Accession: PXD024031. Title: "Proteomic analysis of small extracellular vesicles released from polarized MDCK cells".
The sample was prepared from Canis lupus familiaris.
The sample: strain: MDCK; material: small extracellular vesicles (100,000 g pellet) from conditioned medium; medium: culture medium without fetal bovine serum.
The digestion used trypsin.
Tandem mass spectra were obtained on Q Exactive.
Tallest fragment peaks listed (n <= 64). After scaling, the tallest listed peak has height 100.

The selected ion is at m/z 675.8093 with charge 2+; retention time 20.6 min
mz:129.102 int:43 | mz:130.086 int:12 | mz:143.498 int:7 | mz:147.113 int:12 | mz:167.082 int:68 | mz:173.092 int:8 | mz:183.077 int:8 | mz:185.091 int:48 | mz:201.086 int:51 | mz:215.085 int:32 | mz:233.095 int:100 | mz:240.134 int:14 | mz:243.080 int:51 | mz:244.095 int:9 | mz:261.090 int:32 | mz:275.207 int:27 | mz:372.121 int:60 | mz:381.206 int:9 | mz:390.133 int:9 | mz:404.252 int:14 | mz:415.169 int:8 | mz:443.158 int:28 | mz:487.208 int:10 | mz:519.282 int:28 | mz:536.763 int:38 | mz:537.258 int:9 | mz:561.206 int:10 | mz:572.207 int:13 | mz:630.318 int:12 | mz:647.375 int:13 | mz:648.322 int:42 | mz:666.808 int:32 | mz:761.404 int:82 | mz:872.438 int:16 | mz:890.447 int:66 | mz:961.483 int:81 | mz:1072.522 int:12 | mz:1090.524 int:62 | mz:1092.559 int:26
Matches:
1. EMEAELEDEKK, very strong
Mods: none
Calculated mass: 1349.6021 Da
Mass error: +1.5 ppm
Intensity explained: 79%
Bonds covered: 9 of 10
Protein match: Myosin-9 (MYH9, Q258K2)
Residues: 1593-1603
Organism: Canis lupus
Neutral mass: 1349.604 Da
Residues the ladder does not order: E1-M2
Marked peaks:
| m/z | ion |
|---|---|
| 233.095 | a2 |
| 761.404 | y6 |
| 961.483 | y8 |
| 890.447 | y7 |
| 1090.524 | y9 |
| 372.121 | b3-H2O |
| 243.080 | b2-H2O |
| 201.086 | EA internal |
| 129.102 | y1-H2O |
| 648.322 | y5 |
| 536.763 | y9-H2O 2+ |
| 261.090 | b2 |
| 666.808 | prec-H2O 2+ |
| 519.282 | y4 |
| 443.158 | b4-H2O |
| 275.207 | y2 |
| 872.438 | y7-H2O |
| 404.252 | y3 |
| 572.207 | b5-H2O |
| 147.113 | y1 |
| 1072.522 | y9-H2O |
| 130.086 | y1-NH3 |
| 390.133 | b3 |
| 537.258 | y9-NH3 2+ |
| 381.206 | y6 2+ |
| 183.077 | EA-H2O internal |
| 173.092 | EA-CO internal |